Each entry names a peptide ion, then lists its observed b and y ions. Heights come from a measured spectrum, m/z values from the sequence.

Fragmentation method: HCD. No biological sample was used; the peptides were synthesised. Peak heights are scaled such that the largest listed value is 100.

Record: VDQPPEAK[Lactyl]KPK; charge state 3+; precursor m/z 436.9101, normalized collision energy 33
147.113   7% = y1
215.103   15% = b2
244.166   24% = y2
322.211   3% = y5^2
343.161   5% = b3
372.261   9% = y3
386.732   2% = y6^2
435.258   48% = y7^2
440.214   3% = b4
483.785   100% = y8^2
572.377   8% = y4
643.414   18% = y5
772.456   15% = y6
869.509   51% = y7
966.562   29% = y8

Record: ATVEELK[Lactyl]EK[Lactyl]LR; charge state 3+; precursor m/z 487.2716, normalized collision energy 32
173.092   25% = b2
175.119   51% = y1
272.160   9% = b3
288.203   32% = y2
309.184   1% = y4^2
401.203   4% = b4
409.243   17% = y5^2
422.227   8% = b7^2
465.785   3% = y6^2
488.319   64% = y3
530.246   15% = b5
530.306   1% = y7^2
617.362   100% = y4
643.330   15% = b6
643.348   15% = b10^2
817.478   51% = y5
930.562   5% = y6
1059.604   6% = y7
1188.647   4% = y8

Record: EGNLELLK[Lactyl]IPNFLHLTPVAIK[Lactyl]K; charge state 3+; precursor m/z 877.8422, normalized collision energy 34
147.113   24% = y1
301.114   59% = b3
347.229   67% = y2
414.198   15% = b4
460.313   26% = y3
543.241   11% = b5
656.325   8% = b6
727.471   46% = y6
775.459   100% = y13^2
828.519   43% = y7
832.001   28% = y14^2
932.059   11% = y15^2
941.603   32% = y8
988.601   12% = y16^2
1078.662   45% = y9
1191.746   10% = y10
1549.910   96% = y13

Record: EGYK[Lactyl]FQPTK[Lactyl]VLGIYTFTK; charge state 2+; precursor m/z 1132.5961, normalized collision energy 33
147.113   17% = y1
187.071   13% = b2
248.160   24% = y2
350.135   10% = b3
395.229   27% = y3
496.277   31% = y4
550.251   27% = b4
659.340   49% = y5
697.319   13% = b5
772.424   15% = y6
825.378   11% = b6
829.445   49% = y7
857.974   10% = y14^2
942.529   40% = y8
958.032   14% = y15^2
1009.019   10% = b16^2
1041.598   27% = y9
1439.814   100% = y12
1567.873   12% = y13
1714.941   16% = y14
1768.916   9% = b14